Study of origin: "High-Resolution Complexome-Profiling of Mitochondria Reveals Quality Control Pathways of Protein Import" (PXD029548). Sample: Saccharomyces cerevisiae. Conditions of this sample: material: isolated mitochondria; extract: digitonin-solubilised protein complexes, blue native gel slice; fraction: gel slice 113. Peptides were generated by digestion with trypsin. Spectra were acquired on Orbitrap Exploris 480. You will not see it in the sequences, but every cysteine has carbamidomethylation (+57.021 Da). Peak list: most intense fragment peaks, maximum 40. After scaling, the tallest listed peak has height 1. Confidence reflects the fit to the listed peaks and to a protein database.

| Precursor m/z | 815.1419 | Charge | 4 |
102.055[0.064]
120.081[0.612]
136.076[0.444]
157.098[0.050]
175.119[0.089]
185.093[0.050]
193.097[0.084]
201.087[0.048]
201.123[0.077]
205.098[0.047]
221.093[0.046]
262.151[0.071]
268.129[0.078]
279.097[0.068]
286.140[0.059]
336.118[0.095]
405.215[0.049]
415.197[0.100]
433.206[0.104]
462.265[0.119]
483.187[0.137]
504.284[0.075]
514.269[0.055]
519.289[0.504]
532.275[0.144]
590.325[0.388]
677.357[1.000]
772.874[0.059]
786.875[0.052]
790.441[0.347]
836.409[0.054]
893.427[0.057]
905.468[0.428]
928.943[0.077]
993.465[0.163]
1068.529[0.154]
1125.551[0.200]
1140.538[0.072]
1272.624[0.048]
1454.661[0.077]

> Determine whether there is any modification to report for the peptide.
The answer is yes: oxidation on M10.

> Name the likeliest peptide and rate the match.
#1 SPTFVGDLTM(ox)AHEGIVGGAEFGYDISAGSISR - secure, 99%

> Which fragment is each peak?
102.06 is imm. E, 120.08 is imm. F, 136.08 is imm. Y, 157.10 is a2+, 175.12 is y1+, 185.09 is b2+, 193.10 is int GY-CO, 201.09 is int AE, 201.12 is int IS, 205.10 is int FG, 221.09 is int GY, 262.15 is y2+, 268.13 is b3-H2O+, 279.10 is int YD, 286.14 is b3+, 336.12 is int GYD, 405.22 is a4+, 415.20 is b4-H2O+, 433.21 is b4+, 462.27 is y4+, 483.19 is int FGYD, 504.28 is a5+, 514.27 is b5-H2O+, 519.29 is y5+, 532.28 is b5+, 590.33 is y6+, 677.36 is y7+, 786.88 is b15++, 790.44 is y8+, 836.41 is b16++, 893.43 is b18++, 905.47 is y9+, 928.94 is b19++, 993.47 is b20++, 1068.53 is y10+, 1125.55 is y11+, 1272.62 is y12+

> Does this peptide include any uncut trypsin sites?
Count: 0.

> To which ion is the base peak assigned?
The ion at m/z 677.357 is y7+, corresponding to the last 7 residues (SAGSISR), charge 1+.

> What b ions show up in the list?
b2, b3, b4, b5, b15, b16, b18, b19 and b20.

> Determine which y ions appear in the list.
y1, y2, y4, y5, y6, y7, y8, y9, y10, y11 and y12.